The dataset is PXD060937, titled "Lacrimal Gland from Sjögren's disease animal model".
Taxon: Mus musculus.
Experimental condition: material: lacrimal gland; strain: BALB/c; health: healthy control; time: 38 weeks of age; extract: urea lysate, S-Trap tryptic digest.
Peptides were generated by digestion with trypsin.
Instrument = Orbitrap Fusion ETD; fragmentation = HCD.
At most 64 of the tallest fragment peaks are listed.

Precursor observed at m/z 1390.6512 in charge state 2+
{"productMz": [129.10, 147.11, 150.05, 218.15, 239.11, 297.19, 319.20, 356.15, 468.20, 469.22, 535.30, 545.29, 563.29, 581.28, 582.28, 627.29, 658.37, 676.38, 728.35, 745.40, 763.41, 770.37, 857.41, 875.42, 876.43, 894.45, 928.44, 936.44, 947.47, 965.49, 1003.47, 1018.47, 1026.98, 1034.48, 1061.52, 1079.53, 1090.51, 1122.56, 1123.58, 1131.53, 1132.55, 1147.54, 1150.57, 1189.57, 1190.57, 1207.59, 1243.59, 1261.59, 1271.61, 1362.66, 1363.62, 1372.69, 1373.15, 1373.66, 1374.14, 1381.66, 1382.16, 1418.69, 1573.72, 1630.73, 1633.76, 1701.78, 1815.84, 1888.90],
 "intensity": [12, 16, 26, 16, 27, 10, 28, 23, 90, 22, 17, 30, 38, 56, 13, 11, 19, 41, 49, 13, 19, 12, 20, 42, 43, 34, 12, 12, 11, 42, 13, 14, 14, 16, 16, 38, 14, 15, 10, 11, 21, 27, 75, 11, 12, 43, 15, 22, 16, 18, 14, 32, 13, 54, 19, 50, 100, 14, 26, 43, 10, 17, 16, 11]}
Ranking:
- HTGPGILSMANAGPNTNGSQFFIC[Methylthio]TAK [firm, 99%]
PTMs: methylthio (MMTS) blocking on C24 | Molecular formula: C119H186N34O37S3 | Theoretical neutral mass: 2779.2880 Da | Intensity explained: 78% | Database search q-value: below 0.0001 | Protein match: Peptidyl-prolyl cis-trans isomerase A (Ppia, P17742) | Position in protein: 92-118 | Precursor neutral mass: 2779.288 Da | Residues the ladder does not order: H1-T2, G3-I6, P14-N15
What each peak is: 129.10 = y1-H2O, 147.11 = y1, 218.15 = y2, 239.11 = b2, 319.20 = y3, 468.20 = y4, 535.30 = a6, 545.29 = b6-H2O, 563.29 = b6, 581.28 = y5, 658.37 = b7-H2O, 676.38 = b7, 728.35 = y6, 745.40 = b8-H2O, 763.41 = b8, 857.41 = y7-H2O, 875.42 = y7, 876.43 = b9-H2O, 894.45 = b9, 947.47 = b10-H2O, 965.49 = b10, 1003.47 = y8, 1018.47 = b21-NH3++, 1026.98 = b21++, 1061.52 = b11-H2O, 1079.53 = b11, 1090.51 = y9, 1132.55 = b12-H2O, 1147.54 = y10, 1150.57 = b12, 1189.57 = b13-H2O, 1190.57 = b13-NH3, 1207.59 = b13, 1261.59 = y11, 1271.61 = y25++, 1381.66 = p-H2O++, 1382.16 = p-NH3++, 1418.69 = b15, 1573.72 = y14, 1630.73 = y15, 1633.76 = b17, 1701.78 = y16, 1815.84 = y17